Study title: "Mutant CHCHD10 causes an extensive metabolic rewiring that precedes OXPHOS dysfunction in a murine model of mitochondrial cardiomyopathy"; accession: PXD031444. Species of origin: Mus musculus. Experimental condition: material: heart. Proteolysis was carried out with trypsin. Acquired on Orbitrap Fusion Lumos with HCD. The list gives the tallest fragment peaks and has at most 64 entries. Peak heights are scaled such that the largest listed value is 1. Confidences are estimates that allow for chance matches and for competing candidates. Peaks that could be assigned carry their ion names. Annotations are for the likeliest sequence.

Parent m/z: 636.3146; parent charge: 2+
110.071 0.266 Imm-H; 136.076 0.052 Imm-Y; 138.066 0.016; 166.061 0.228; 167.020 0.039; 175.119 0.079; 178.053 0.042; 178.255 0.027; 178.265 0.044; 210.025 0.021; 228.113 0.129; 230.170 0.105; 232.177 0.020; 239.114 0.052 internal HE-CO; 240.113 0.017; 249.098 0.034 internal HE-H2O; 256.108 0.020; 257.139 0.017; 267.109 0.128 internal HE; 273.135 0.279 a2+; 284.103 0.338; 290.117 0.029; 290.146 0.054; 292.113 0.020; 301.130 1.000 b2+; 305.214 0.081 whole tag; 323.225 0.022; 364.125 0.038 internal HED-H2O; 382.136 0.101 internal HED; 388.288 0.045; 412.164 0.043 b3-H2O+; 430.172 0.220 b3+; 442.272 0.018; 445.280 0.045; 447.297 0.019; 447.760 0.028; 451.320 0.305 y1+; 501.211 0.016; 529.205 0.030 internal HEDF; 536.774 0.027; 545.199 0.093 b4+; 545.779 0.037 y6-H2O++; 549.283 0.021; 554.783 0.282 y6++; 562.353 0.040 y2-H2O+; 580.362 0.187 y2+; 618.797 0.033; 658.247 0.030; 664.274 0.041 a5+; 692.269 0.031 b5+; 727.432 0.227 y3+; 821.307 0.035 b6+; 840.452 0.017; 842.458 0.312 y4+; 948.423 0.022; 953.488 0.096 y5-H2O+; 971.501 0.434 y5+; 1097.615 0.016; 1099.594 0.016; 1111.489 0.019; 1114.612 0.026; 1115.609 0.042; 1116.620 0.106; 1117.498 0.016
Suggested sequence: YHEDFEK[+304.2071]
ID confidence: 99%
Modifications: a TMTpro tag on K7; Formula: C52[13C]7H83N11[15N]2O18; Precursor mass error: -0.6 ppm; Intensity explained: 71%; Bond coverage: 6 of 6; Residues the ladder does not order: none